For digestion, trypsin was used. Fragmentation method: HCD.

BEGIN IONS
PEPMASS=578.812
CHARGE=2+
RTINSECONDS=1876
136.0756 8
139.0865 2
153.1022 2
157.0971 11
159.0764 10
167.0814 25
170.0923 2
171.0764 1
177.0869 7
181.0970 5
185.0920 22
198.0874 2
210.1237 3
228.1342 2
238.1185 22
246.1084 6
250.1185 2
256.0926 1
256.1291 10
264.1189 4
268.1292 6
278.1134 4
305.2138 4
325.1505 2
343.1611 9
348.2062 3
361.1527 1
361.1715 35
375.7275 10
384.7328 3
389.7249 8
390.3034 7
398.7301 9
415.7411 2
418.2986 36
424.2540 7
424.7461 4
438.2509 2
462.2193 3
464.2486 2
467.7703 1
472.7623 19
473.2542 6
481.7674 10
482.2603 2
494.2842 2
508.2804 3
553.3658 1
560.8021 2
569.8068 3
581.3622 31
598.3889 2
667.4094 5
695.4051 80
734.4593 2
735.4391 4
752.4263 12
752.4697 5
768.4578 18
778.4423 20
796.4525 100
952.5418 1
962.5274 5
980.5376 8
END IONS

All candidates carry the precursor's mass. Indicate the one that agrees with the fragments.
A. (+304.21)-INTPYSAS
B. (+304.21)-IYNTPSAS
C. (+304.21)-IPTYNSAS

B, that is, (+304.21)-IYNTPSAS. b and y ions matched to peaks: 4 for A, 9 for B and 4 for C.

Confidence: confident, 99%
Annotation: 177.0869 [y2] | 264.1189 [y3] | 361.1715 [y4] | 462.2193 [y5] | 418.2986 [b1] | 581.3622 [b2] | 695.4051 [b3] | 796.4525 [b4] | 980.5376 [b6] | 159.0764 [y2-H2O] | 246.1084 [y3-H2O] | 343.1611 [y4-H2O] | 778.4423 [b4-H2O] | 962.5274 [b6-H2O] | 390.3034 [a1] | 553.3658 [a2] | 667.4094 [a3] | 768.4578 [a4] | 952.5418 [a6] | 569.8068 [precursor-H2O^2] | 157.0971 [internal-PS-CO] | 167.0814 [internal-PS-H2O] | 185.0920 [internal-PS] | 238.1185 [internal-PSA-H2O] | 250.1185 [internal-YN-CO] | 256.1291 [internal-PSA] | 278.1134 [internal-YN] | 136.0756 [Y immonium] | 305.2138 [whole tag]